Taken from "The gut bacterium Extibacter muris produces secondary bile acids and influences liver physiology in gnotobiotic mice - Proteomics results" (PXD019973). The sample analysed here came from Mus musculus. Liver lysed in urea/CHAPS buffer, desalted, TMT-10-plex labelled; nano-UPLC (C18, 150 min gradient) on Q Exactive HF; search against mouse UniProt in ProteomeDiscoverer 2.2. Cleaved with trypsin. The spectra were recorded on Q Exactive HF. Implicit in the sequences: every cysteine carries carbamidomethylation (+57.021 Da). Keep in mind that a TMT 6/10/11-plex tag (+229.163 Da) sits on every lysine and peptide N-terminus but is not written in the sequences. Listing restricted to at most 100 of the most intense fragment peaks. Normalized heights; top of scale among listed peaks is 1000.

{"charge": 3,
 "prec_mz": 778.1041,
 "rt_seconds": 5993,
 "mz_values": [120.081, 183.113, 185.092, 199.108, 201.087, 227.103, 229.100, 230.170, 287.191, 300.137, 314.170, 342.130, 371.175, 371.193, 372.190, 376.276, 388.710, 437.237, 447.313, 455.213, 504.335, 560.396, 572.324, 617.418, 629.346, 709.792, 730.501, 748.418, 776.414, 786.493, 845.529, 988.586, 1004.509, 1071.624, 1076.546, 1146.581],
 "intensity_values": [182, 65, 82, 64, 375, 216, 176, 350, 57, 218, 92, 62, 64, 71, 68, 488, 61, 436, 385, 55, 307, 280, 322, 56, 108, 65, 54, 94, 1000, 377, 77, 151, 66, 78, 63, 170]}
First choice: GIGN[Deamidated]GFPMAAVVTTPEIAK
Estimated confidence: 0.95
Molecular formula: C100[13C]8H176N22[15N]2O30S; Error: -0.4 ppm; Intensity explained: 71%; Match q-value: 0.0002; Protein's organism: Mus musculus
Matched peaks:
m/z 376.276: y1 +K
m/z 447.313: y2 +A
m/z 560.396: y3 +I
m/z 786.493: y5 +PE
m/z 988.586: y7 +TT
m/z 287.191: b1 +G
m/z 572.324: b4 +IGN[Deamidated]
m/z 629.346: b5 +G
m/z 776.414: b6 +F
m/z 1004.509: b8 +PM
m/z 1146.581: b10 +AA
m/z 748.418: a6
m/z 199.108: internal-TP
m/z 227.103: internal-PE
m/z 229.100: internal-PM
m/z 300.137: internal-PMA
m/z 314.170: internal-EIA
m/z 371.175: internal-PMAA
m/z 120.081: Imm-F
m/z 230.170: tag ion